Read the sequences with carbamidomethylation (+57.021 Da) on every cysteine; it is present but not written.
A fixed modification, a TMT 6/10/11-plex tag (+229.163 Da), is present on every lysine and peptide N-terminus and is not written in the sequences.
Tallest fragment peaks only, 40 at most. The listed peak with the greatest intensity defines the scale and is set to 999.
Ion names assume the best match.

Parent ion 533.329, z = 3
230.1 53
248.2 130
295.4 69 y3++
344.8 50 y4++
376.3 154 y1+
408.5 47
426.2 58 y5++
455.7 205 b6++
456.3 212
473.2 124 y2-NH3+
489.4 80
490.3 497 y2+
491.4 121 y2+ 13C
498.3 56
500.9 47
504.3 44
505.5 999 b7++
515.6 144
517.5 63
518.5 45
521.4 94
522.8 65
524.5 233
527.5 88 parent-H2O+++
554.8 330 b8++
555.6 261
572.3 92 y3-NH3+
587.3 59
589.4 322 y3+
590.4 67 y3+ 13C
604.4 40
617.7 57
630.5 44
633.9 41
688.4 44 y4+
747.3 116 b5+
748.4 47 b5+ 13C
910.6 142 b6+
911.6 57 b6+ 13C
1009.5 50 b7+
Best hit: AIFSVYVVNK
How sure: very high, 99%
Also possible: none
PTMs: only the fixed ones
Residues the ladder does not order: A1-V5

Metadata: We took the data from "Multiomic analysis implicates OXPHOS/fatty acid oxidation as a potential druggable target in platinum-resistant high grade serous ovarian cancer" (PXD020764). Taxon: Homo sapiens. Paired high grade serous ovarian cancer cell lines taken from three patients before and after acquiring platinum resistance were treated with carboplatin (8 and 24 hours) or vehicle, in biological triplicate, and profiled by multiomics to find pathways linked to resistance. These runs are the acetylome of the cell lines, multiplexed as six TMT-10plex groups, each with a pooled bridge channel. Experimental condition: material: cells; health: high grade serous ovarian cancer; extract: acetyl-lysine peptide enrichment (acetylome); multiplexed conditions: cell line pairs (platinum-sensitive and resistant), carboplatin 8 h, 24 h or vehicle, plus bridge channel. Protease for the digest: trypsin. MS2 spectra: CID, acquired on Orbitrap Fusion. The fragment scans are low resolution (about ±0.5 m/z).